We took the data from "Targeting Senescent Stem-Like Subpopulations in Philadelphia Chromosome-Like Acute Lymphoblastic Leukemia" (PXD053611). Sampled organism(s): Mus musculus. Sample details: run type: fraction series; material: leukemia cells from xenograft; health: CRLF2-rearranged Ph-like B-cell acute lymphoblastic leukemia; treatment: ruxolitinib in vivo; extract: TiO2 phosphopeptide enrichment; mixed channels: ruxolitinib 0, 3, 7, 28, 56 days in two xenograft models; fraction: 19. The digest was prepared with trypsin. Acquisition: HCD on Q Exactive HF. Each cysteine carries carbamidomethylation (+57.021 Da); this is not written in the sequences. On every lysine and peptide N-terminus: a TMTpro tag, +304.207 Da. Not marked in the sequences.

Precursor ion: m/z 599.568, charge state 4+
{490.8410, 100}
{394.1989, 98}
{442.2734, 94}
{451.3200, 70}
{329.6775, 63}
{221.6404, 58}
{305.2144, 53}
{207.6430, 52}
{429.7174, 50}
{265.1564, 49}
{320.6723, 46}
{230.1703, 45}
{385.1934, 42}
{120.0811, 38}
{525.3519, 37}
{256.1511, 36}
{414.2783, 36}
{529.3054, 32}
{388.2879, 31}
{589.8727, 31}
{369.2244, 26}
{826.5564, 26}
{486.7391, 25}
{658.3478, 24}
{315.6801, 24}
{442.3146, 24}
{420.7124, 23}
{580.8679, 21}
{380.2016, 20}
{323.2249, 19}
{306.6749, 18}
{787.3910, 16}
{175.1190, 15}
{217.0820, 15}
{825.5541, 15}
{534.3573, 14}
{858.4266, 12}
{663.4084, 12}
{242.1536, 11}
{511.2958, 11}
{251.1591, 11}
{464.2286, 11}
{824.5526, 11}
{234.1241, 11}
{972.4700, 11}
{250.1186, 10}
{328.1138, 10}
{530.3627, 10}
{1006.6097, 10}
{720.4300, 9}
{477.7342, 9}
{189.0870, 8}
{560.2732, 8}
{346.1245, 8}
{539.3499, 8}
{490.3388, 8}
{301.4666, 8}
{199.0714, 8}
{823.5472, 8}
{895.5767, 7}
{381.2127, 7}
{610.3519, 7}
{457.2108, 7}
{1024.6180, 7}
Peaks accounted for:
490.8410 → y3++
394.1989 → b4++
442.2734 → b1
451.3200 → y1
329.6775 → b3++
221.6404 → b1++
305.2144 → whole tag
429.7174 → b5++
265.1564 → b2++
320.6723 → b3-H2O++
385.1934 → b4-H2O++
120.0811 → imm F
525.3519 → y4-H3PO4++
256.1511 → b2-H2O++
414.2783 → a1
529.3054 → b2
589.8727 → y5-H3PO4++
486.7391 → b6++
658.3478 → b3
442.3146 → y2++
420.7124 → b5-H2O++
787.3910 → b4
217.0820 → internal SE
858.4266 → b5
663.4084 → y6-H3PO4++
511.2958 → b2-H2O
972.4700 → b6
328.1138 → internal SEE-H2O
530.3627 → internal PK
720.4300 → y7-H3PO4++
477.7342 → b6-H2O++
189.0870 → internal SE-CO
560.2732 → b7++
346.1245 → internal SEE
199.0714 → internal SE-H2O
Top hit: HSEEANFES[+79.9663]PKK 99%
PTMs: phosphorylation on S9; Molecular formula: C84[13C]21H167N20[15N]6O34P; Theoretical neutral mass: 2394.2402 Da; Intensity explained: 72%; Backbone bonds with an ion: 10 of 11; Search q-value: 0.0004; Species: Mus musculus; Residues whose order the peaks leave open: E8-S9